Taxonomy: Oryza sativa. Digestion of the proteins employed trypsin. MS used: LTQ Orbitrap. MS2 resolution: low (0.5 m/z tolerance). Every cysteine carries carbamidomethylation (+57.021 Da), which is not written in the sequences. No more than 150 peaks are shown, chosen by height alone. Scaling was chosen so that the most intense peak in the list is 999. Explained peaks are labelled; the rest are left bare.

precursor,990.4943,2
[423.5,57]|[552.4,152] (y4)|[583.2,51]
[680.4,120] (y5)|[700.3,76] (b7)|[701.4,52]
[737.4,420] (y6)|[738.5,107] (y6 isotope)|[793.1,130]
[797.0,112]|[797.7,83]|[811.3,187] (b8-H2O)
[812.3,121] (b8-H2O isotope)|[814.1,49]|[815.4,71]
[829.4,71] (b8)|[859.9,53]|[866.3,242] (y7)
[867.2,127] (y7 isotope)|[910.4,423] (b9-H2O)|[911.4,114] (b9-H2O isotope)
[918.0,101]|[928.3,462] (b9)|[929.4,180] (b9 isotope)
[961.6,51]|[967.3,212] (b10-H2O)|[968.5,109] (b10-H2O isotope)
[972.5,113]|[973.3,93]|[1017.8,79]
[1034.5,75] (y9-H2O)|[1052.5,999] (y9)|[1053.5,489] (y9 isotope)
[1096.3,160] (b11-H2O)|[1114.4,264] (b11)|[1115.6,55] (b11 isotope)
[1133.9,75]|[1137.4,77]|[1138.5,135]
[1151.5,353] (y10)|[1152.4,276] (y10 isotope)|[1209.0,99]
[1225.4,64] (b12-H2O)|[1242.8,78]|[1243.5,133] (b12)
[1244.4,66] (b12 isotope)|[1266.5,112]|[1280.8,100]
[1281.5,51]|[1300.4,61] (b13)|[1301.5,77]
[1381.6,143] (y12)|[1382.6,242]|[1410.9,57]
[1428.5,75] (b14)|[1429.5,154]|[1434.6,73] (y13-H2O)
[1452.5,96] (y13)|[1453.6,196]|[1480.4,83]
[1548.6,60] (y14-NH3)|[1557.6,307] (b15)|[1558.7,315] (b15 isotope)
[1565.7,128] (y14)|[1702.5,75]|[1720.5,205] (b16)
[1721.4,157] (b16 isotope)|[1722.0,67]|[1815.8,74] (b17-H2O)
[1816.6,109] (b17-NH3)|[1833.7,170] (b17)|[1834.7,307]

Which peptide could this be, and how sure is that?
DLSVIATEVGEEGQEYLK
Reliability: 99%

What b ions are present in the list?
b7, b8, b9, b11, b12, b13, b14, b15, b16 and b17.

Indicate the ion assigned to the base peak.
At m/z 1052.5 the ion is y9, which denotes the last 9 residues (GEEGQEYLK), charge 1+.

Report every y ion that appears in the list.
y4, y5, y6, y7, y9, y10, y12, y13 and y14.